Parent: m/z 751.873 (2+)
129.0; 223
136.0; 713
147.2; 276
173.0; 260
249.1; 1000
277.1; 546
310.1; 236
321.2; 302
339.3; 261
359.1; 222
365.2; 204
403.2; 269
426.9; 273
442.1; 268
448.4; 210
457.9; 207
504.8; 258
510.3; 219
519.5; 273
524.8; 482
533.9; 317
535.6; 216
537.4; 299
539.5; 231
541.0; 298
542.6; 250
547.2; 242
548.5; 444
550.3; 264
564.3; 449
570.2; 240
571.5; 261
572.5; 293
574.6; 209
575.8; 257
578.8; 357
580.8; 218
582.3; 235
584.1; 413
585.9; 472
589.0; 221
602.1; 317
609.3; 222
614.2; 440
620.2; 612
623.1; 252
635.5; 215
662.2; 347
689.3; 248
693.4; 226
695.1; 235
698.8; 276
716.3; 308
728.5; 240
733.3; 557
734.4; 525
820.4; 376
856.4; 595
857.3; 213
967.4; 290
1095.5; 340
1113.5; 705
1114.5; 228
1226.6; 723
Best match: LYIEQYEKDSSK (99%)
Chemical formula: C67H103N15O24 | Monoisotopic mass: 1501.7300 Da | Share of listed intensity explained: 31% | Backbone bonds with an ion: 8 of 11 | Protein match: phosphoglucomutase (alpha-D-glucose-1,6-bisphosphate-dependent) (LOC101267885, A0A3Q7G087) | Taxon: Solanum lycopersicum | Measured neutral mass: 1501.731 Da
Peak labels:
147.2	y1
321.2	y3
564.3	y5
693.4	y6
856.4	y7
1113.5	y9
1226.6	y10
277.1	b2
635.5	b10^2
547.2	y5-NH3
967.4	y8-NH3
249.1	a2
136.0	Imm-Y
857.3	y7+i
1114.5	y9+i

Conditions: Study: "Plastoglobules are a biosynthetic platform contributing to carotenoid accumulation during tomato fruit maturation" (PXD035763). Sample species: Solanum lycopersicum. Recorded for this sample: strain: Micro-Tom; material: fruit plastoglobules. Digestion: trypsin. Recorded on Orbitrap Exploris 480. Expect fragment mass errors of up to 0.5 m/z.